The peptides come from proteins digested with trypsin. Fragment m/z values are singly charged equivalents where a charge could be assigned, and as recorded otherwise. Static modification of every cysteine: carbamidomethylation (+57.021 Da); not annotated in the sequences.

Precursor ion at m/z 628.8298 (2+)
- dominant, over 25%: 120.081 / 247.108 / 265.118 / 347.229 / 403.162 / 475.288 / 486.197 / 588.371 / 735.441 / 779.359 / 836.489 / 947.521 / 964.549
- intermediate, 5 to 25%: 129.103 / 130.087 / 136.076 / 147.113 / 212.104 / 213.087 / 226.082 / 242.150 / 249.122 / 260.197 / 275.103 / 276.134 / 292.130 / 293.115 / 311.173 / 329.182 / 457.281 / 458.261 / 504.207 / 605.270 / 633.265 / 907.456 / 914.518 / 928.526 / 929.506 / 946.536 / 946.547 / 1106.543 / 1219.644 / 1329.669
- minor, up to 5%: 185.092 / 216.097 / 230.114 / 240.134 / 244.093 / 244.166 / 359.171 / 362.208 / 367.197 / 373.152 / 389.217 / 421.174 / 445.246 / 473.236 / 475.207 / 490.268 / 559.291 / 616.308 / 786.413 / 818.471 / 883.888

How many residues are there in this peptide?
Length: 10 residues.

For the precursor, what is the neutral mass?
1255.645 Da, where the mass equals 2 times (m/z − 1.00728).

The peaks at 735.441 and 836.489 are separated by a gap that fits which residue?
The separation is 101.048, consistent with threonine (T) at residue mass 101.048.

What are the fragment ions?
147.113 = y1 +K, 260.197 = y2 +L, 347.229 = y3 +S, 475.288 = y4 +Q, 588.371 = y5 +I, 735.441 = y6 +F, 836.489 = y7 +T, 964.549 = y8 +Q, 293.115 = b2 +EY, 421.174 = b3 +Q, 129.103 = y1-H2O, 130.087 = y1-NH3, 457.281 = y4-H2O, 458.261 = y4-NH3, 818.471 = y7-H2O, 946.536 = y8-H2O, 947.521 = y8-NH3, 275.103 = b2-H2O, 403.162 = b3-H2O, 504.207 = b4-H2O, 265.118 = a2, 212.104 = int QT-H2O, 216.097 = int QS, 230.114 = int QT, 242.150 = int IQ, 249.122 = int TF, 292.130 = int YQ, 311.173 = int IQS-H2O, 329.182 = int IQS, 362.208 = int TFI, 389.217 = int FIQ, 490.268 = int QTFI, 120.081 = F immonium, 136.076 = Y immonium

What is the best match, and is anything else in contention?
EYQTFIQSLK (very strong)

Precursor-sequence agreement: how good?
Against the calculated m/z of 628.8297, the error is +0.2 ppm.

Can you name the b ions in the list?
b2 and b3.

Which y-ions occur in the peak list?
y1, y2, y3, y4, y5, y6, y7 and y8.